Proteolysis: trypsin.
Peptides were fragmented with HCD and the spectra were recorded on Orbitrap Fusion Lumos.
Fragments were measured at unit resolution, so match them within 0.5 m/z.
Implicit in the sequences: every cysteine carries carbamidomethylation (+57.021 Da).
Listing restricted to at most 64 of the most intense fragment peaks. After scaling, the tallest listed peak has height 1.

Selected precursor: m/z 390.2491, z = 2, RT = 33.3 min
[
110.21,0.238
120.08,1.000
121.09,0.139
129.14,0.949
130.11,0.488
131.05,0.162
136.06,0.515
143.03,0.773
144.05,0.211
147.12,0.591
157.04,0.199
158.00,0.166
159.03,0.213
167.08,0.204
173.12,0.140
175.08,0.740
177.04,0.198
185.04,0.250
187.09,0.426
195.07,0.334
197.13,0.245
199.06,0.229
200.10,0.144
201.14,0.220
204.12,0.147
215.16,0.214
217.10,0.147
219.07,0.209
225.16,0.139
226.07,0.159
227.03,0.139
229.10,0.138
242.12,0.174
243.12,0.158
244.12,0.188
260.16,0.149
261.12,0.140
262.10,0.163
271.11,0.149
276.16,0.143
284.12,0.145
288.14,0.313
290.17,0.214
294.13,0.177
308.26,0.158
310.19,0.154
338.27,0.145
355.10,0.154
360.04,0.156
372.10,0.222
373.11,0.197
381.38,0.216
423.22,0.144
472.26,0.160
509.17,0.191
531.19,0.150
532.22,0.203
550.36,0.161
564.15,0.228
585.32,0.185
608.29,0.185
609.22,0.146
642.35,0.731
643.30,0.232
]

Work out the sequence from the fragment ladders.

Precursor m/z 390.2491 at 2+ works out to 778.484 Da neutral mass.

The y-ion series, read from the C-terminus, with a start of 19.018 (water plus a proton):
y1 175.08: +156.06 = R
y2 288.14: +113.06 = L/I
y4 472.26: +184.12 = maybe A + L/I, or P + S; order not shown
y5 585.32: +113.06 = L/I
y6 642.35: +57.03 = G
End of the y ladder to MH+: 137.14 = H

Series: b; read from: N-terminus; start: a proton (1.007):
b2 195.07: +194.06 = maybe G + H, or P + P; order not shown
b3 308.26: +113.19 = L/I

Sequence with mass gaps: HGL<gap 184.12>LR. Each L may be isoleucine.

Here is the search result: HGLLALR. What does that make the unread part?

184.12 Da is LA, whose residues add up to 184.121.
Calculated mass 778.481 Da; observed 778.484 Da.

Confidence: fairly high
Fragment matches: y1 at 175.08, y2 at 288.14, y4 at 472.26, y5 at 585.32, y6 at 642.35, b2 at 195.07, b3 at 308.26, y1-H2O at 157.04, b2-H2O at 177.04, b3-H2O at 290.17, a2 at 167.08, precursor-H2O 2+ at 381.38, y6 iso1 at 643.30